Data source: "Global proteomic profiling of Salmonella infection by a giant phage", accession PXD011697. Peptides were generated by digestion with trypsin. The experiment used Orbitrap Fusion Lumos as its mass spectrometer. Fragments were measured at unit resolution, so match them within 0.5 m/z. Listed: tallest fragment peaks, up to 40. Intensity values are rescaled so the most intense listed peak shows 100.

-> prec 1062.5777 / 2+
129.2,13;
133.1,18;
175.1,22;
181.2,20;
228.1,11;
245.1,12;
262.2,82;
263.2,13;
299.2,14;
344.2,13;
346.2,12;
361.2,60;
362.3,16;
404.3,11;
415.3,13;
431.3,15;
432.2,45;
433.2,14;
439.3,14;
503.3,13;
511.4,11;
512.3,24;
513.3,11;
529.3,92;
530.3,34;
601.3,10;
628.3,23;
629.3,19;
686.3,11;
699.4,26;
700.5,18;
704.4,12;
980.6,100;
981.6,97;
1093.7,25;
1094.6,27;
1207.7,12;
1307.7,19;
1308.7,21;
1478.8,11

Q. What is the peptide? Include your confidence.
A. NM(+15.99)VAAGSGITLLPALAVPQER, 99%

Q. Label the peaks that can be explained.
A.
y1+	175.1
b2-NH3+	245.1
b2+	262.2
b3-NH3+	344.2
b3+	361.2
b3+ isotope	362.3
a4+	404.3
y3-NH3+ or b4-NH3+	415.3
y3+ or b4+	432.2
b5+	503.3
y4-H2O+	511.4
y4-NH3+	512.3
y4+	529.3
y4+ isotope	530.3
y5+	628.3
b8-H2O+	686.3
y6+	699.4
b8+	704.4
y9+	980.6
y10+	1093.7
y12+	1307.7
b16-H2O+	1478.8

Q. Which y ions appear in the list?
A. y1, y4, y5, y6, y9, y10 and y12.

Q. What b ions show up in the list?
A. b2, b3, b5 and b8.

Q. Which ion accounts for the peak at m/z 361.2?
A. That peak, m/z 361.2, is b3+: the first 3 residues (NMV), charge 1+.

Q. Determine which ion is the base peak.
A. m/z 980.6 represents y9+, namely the last 9 residues (PALAVPQER), charge 1+.